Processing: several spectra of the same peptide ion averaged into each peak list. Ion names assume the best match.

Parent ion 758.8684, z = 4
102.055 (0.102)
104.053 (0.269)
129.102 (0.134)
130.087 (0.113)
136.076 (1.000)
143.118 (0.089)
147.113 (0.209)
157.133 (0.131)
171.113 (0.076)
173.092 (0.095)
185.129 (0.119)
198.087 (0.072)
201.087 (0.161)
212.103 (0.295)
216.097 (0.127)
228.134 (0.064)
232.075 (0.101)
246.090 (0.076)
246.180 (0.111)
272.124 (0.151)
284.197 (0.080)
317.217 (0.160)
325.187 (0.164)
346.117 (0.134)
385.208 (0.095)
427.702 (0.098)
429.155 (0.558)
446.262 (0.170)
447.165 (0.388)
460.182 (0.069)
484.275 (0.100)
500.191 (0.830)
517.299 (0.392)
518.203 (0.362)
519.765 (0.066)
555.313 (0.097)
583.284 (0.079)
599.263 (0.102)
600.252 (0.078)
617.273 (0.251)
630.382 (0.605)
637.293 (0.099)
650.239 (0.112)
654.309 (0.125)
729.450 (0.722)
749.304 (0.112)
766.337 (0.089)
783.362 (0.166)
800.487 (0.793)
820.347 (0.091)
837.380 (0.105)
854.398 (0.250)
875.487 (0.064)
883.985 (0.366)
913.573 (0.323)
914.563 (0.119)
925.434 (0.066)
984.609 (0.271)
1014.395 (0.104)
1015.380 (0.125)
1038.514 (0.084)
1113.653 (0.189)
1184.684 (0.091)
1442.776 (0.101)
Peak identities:
y(1)+: 147.113
y(2)+: 246.180
y(3)+: 317.217
y(4)+: 446.262
y(5)+: 517.299
y(6)+: 630.382
y(7)+: 729.450
y(8)+: 800.487
y(9)+: 913.573
y(10)+: 984.609
y(11)+: 1113.653
y(12)+: 1184.684
y(15)+: 1442.776
y(18)++: 883.985
y(1)-H2O+: 129.102
y(1)-NH3+: 130.087
b(10)-H2O+: 1014.395
internal-AV-CO: 143.118
internal-AL-CO: 157.133
internal-AV: 171.113
internal-TA: 173.092
internal-AL: 185.129
internal-NT-H2O: 198.087
internal-AE: 201.087
internal-PN: 212.103
internal-NT: 216.097
internal-NL: 228.134
internal-VGD: 272.124
internal-LAV: 284.197
internal-PNL: 325.187
internal-AEAL: 385.208
internal-PNLGSN: 583.284
imm(E): 102.055
imm(M): 104.053
imm(Y): 136.076
y(9)+ isotope: 914.563
Candidates:
1. (+100.02)-MNTAVGDEGGYAPNLGSNAEALAVIAEAVK | 0.99
Modified residues: succinylation on the N-terminus; Molecular formula: C129H206N34O48S; Theoretical neutral mass: 3031.4444 Da; Bonds covered: 14 of 29; Organism: Escherichia coli; Residues whose order the peaks leave open: M1-A12, P13-L15, G16-N18

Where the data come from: The specimen is from Escherichia coli. MS2 fragmentation method: HCD.